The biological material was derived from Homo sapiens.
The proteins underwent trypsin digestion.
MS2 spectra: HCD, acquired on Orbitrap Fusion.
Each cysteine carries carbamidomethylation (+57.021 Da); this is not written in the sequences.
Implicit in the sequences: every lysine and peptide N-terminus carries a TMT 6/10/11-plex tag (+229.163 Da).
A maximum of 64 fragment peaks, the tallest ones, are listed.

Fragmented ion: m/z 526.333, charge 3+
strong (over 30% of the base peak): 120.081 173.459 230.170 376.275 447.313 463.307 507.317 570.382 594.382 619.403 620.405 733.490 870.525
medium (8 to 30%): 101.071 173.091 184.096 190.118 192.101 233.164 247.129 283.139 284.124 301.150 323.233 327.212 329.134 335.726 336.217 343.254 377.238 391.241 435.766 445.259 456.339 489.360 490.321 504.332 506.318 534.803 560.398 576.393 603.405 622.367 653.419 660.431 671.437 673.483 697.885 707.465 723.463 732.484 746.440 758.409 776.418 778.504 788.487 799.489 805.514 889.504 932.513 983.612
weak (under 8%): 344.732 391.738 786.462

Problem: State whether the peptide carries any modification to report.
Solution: None.

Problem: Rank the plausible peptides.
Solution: {"LINTQAIFAK": 0.99}

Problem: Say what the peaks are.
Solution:
imm. Q: 101.071
imm. F: 120.081
whole tag: 230.170
int(TQA-H2O): 283.139
int(TQA): 301.150
b1: 343.254
y1: 376.275
y2: 447.313
b2: 456.339
b3: 570.382
y3: 594.382
b4-H2O: 653.419
y4: 707.465
y5: 778.504
b5: 799.489
b6: 870.525
b7: 983.612

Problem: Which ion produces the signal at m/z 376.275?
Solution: m/z 376.275: y1, the last residue (K), charge 1+.

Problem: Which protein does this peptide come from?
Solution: Deoxyhypusine synthase (DHPS, P49366), residues 265 to 274.

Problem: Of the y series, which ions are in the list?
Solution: y1, y2, y3, y4 and y5.